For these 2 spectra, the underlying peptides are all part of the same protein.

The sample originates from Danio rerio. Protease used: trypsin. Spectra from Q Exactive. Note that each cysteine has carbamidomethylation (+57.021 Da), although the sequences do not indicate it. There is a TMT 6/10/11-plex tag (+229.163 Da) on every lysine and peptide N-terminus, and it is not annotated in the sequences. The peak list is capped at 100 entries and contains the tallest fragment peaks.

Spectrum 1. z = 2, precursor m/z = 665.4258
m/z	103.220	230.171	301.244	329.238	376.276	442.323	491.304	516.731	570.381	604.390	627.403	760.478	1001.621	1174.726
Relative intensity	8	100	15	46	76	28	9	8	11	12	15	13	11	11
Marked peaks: {"376.28": "y1 +K", "491.30": "y2 +D", "604.39": "y3 +L", "760.48": "y5 +GV", "1001.62": "y7 +LQ", "329.24": "b1 +V", "442.32": "b2 +L", "570.38": "b3 +Q", "627.40": "b4 +G", "301.24": "a1", "230.17": "intact tag"}
Possible sequences:
1. VLQGVLDK | very high

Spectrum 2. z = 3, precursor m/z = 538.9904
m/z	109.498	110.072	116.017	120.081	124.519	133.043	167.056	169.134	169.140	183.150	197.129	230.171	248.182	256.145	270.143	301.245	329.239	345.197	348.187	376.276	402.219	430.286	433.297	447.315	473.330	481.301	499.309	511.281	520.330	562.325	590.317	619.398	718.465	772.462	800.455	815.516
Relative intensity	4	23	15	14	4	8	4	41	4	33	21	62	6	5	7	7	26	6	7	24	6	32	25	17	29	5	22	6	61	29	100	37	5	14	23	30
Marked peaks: {"376.28": "y1 +K", "433.30": "y2 +G", "520.33": "y3 +S", "619.40": "y4 +V", "718.47": "y5 +V", "815.52": "y6 +P", "329.24": "b1 +V", "430.29": "b2 +T", "590.32": "b3 +C", "800.46": "b5 +PI", "301.25": "a1", "562.33": "a3", "772.46": "a5", "169.13": "int(PV-CO)", "197.13": "int(PV)", "133.04": "immonium C(cam)", "230.17": "intact tag"}
Possible sequences:
1. VTCPIPVVSGK | very high

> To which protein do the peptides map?
Fibrinogen beta chain (fgb, Q6NYE1).

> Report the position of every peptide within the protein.
VLQGVLDK (192-199), VTCPIPVVSGK (224-234).

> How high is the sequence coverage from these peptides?
4% of the sequence (19 out of 485 residues).